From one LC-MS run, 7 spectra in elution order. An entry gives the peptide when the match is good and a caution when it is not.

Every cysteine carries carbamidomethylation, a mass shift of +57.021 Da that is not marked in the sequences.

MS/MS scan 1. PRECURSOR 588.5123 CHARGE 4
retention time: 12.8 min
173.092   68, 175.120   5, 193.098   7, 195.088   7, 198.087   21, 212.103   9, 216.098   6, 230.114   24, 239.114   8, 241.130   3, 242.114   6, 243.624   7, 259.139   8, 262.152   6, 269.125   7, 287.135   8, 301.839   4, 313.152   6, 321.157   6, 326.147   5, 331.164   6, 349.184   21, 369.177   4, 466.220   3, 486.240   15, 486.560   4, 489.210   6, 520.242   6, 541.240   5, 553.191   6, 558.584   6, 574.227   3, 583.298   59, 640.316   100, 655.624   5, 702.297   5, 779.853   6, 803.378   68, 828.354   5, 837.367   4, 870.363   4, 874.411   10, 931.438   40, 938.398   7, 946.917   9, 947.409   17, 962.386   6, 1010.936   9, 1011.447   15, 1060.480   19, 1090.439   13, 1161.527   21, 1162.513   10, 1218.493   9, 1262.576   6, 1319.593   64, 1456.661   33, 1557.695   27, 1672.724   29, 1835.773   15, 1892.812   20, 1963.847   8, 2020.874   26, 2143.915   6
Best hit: TAGTGAGYN[+0.9840]THGTTEGAYGPHSSR
Confidence: 90%
Share of listed intensity explained: 81%; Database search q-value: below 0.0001; Taxon: Sordaria macrospora
Ions assigned:
175.120 y1
262.152 y2
349.184 y3
486.240 y4
243.624 y4 2+
583.298 y5
640.316 y6
803.378 y7
874.411 y8
931.438 y9
466.220 y9 2+
1060.480 y10
1161.527 y11
1262.576 y12
1319.593 y13
1456.661 y14
1557.695 y15
1672.724 y16
1835.773 y17
1892.812 y18
946.917 y18 2+
1963.847 y19
2020.874 y20
1010.936 y20 2+
173.092 b2
230.114 b3
331.164 b4
828.354 y16-NH3 2+
938.398 y18-NH3 2+
212.103 b3-H2O
313.152 b4-H2O
702.297 b15-NH3 2+
195.088 internal HG
198.087 internal GTG-H2O
216.098 internal GTG
239.114 internal TH
287.135 internal AGTG

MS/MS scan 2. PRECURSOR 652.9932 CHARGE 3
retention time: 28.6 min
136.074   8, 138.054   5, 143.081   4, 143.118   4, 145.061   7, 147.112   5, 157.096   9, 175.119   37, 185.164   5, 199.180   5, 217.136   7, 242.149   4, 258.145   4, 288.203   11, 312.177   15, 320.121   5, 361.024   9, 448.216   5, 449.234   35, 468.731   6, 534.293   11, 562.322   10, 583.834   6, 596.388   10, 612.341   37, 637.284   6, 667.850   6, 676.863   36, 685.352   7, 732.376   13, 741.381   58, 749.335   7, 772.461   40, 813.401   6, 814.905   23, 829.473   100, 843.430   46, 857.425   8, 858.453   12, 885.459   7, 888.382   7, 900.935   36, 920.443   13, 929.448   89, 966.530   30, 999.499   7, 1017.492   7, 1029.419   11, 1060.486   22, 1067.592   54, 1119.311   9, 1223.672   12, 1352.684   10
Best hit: VGN[+0.9840]GFEEGVTHGPLIHHR
Confidence: 90%
Share of listed intensity explained: 77%; Taxon: Sordaria macrospora
Ions assigned:
175.119 y1
312.177 y2
449.234 y3
562.322 y4
772.461 y6
829.473 y7
966.530 y8
1067.592 y9
534.293 y9 2+
583.834 y10 2+
1223.672 y11
612.341 y11 2+
676.863 y12 2+
741.381 y13 2+
814.905 y14 2+
843.430 y15 2+
900.935 y16 2+
929.448 y17 2+
157.096 b2
667.850 y12-H2O 2+
732.376 y13-H2O 2+
920.443 y17-H2O 2+
258.145 internal GVT
320.121 internal N[+0.9840]GF

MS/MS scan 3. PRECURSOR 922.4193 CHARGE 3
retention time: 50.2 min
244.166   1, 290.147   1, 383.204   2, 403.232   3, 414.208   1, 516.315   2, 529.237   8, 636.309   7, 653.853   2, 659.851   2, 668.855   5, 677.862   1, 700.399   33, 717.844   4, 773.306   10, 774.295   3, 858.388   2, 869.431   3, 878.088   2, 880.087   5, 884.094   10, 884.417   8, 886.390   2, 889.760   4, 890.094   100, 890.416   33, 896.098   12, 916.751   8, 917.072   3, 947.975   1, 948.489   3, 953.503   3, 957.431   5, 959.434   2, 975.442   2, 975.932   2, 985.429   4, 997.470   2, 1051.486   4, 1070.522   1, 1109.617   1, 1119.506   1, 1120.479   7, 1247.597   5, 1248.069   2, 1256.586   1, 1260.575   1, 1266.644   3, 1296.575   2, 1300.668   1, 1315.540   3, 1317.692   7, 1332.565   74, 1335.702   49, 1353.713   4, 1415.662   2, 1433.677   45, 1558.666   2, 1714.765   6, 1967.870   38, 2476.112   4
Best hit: RQEDEDLAYPDPERPSS[+79.9663]PSLLDR
Confidence: 80%
Other contenders: RQEDEDLAYPDPERPS[+79.9663]SPSLLDR (confidence 15%)
The doubt is over which residue is modified.
Taxon: Sordaria macrospora
Ions assigned under the best match:
290.147 y2
403.232 y3
516.315 y4
700.399 y6
1051.486 y9
1433.677 y12
414.208 b3
529.237 b4
773.306 b6
886.390 b7
957.431 b8
1120.479 b9
1332.565 b11
1558.666 b13
1714.765 b14
2476.112 b21
953.503 y9-H3PO4
1109.617 y10-H3PO4
1335.702 y12-H3PO4
1415.662 y12-H2O
947.975 y17-H3PO4 2+
1296.575 y22-NH3 2+
1315.540 b11-NH3
1967.870 b17-H3PO4
889.760 prec-H3PO4 3+
916.751 prec-NH3 3+
383.204 internal PER

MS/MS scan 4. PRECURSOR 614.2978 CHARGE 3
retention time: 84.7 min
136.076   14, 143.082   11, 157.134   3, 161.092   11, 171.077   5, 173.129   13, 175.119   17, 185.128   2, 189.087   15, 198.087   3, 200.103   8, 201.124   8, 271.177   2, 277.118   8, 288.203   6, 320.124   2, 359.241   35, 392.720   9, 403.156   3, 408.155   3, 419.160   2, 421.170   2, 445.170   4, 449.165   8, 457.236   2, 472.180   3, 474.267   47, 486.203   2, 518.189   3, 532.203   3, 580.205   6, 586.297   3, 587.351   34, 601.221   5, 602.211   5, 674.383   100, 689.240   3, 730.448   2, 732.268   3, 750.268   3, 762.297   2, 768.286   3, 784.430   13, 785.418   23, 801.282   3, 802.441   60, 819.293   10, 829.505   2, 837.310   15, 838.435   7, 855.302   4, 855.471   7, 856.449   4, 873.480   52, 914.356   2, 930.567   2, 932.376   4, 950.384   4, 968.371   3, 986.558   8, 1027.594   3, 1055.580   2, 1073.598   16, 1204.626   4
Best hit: STN[+0.9840]GFEMSLAQSLDAIR
Confidence: 95%
Share of listed intensity explained: 82%; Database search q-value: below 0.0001; Taxon: Sordaria macrospora
Ions assigned:
175.119 y1
288.203 y2
359.241 y3
474.267 y4
587.351 y5
674.383 y6
802.441 y7
873.480 y8
986.558 y9
1073.598 y10
1204.626 y11
189.087 b2
768.286 b7
271.177 y2-NH3
457.236 y4-NH3
784.430 y7-H2O
785.418 y7-NH3
392.720 y7-H2O 2+
855.471 y8-H2O
856.449 y8-NH3
1055.580 y10-H2O
171.077 b2-H2O
837.310 b8-H2O
950.384 b9-H2O
161.092 a2
157.134 internal LA-CO
173.129 internal SL-CO
185.128 internal LA
200.103 internal AQ
201.124 internal SL
277.118 internal FE
320.124 internal N[+0.9840]GF
408.155 internal FEM
421.170 internal TN[+0.9840]GF
449.165 internal N[+0.9840]GFE

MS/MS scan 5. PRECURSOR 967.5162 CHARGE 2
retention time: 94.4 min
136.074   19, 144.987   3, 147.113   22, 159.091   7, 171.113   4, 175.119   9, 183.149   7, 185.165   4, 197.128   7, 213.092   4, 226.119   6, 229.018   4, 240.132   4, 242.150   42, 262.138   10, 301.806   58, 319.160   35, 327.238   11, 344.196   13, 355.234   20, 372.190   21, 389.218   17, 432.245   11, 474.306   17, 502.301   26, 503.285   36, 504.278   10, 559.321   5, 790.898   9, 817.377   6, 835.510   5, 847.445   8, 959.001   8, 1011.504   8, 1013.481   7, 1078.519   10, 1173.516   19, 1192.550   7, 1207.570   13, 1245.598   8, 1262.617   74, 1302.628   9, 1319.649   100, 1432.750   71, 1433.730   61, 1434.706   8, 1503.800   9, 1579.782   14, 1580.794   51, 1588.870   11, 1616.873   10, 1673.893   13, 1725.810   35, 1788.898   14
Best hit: AGLIFIGPSPEVIDALGDK + a sodium ion in place of a proton (+21.982 Da) (site open)
Confidence: 90%
Taxon: Sordaria macrospora
Ions assigned:
147.113 y1
262.138 y2
319.160 y3
432.245 y4
503.285 y5
1078.519 y10
1262.617 y12
1319.649 y13
1432.750 y14
1579.782 y15
242.150 b3
355.234 b4
502.301 b5
1245.598 y12-NH3
1302.628 y13-NH3
327.238 a4
474.306 a5
959.001 prec-NH3 2+
171.113 internal GL

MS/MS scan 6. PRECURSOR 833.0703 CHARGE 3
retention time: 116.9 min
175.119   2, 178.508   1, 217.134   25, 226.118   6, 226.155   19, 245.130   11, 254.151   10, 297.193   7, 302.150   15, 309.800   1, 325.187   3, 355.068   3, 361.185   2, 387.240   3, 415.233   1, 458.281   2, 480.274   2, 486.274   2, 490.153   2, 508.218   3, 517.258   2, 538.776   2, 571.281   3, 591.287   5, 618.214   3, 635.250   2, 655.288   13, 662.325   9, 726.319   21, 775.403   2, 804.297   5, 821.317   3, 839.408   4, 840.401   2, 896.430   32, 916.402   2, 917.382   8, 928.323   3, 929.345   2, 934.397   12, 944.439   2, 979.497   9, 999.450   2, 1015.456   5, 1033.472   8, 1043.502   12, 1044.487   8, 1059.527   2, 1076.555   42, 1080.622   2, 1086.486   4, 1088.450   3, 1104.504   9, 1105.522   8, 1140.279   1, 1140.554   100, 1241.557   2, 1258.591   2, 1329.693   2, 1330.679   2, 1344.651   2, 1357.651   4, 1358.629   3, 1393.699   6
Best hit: N[+0.9840]GYGNQWLVAPGVPFGLAFM[+15.9949]GER
Confidence: 65%
Other contenders: NGYGN[+0.9840]QWLVAPGVPFGLAFM[+15.9949]GER (confidence 20%)
The doubt is over which residue is modified.
Taxon: Sordaria macrospora
Ions assigned under the best match:
175.119 y1
361.185 y3
508.218 y4
655.288 y5
726.319 y6
839.408 y7
896.430 y8
1043.502 y9
1140.554 y10
1393.699 y13
635.250 b6
821.317 b7
934.397 b8
1033.472 b9
1104.504 b10
1258.591 b12
1357.651 b13
591.287 y5-CH4SO
662.325 y6-CH4SO
979.497 y9-CH4SO
1076.555 y10-CH4SO
1329.693 y13-CH4SO
490.153 b5-NH3
618.214 b6-NH3
804.297 b7-NH3
916.402 b8-H2O
917.382 b8-NH3
1015.456 b9-H2O
1086.486 b10-H2O
1241.557 b12-NH3
217.134 internal PF-CO
226.118 internal APG
245.130 internal PF
254.151 internal PGV
302.150 internal PFG
325.187 internal VAPG
415.233 internal PFGL
486.274 internal PFGLA

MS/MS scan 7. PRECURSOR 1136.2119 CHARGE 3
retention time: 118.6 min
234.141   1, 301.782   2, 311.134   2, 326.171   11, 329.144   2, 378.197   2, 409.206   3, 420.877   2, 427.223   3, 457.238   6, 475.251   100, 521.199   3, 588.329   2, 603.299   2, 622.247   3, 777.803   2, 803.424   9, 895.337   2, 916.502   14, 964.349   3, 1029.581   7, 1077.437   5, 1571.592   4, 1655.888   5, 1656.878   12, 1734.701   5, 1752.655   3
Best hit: N[+0.9840]GSNFTSDASISENYYPEVTSLLLNTIPGSSK
Confidence: 75%
Other contenders: NGSN[+0.9840]FTSDASISENYYPEVTSLLLNTIPGSSK (confidence 10%)
The doubt is over which residue is modified.
Taxon: Sordaria macrospora
Ions assigned under the best match:
234.141 y2
378.197 y4
475.251 y5
588.329 y6
803.424 y8
916.502 y9
1029.581 y10
521.199 b5
622.247 b6
895.337 b9
457.238 y5-H2O
964.349 b10-H2O
1077.437 b11-H2O
1571.592 b15-NH3
1734.701 b16-NH3
326.171 internal PEV
329.144 internal PGSS

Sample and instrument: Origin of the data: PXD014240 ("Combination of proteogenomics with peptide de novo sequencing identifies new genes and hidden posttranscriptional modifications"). The sample originates from Sordaria macrospora. Sample details: strain: R19027 (wild type); genotype: wild type; genome: PRJNA391581; material: mycelium; time: 7 days; medium: BMM liquid medium; method: trypsin digestion, pH 8. The proteins had been digested by trypsin.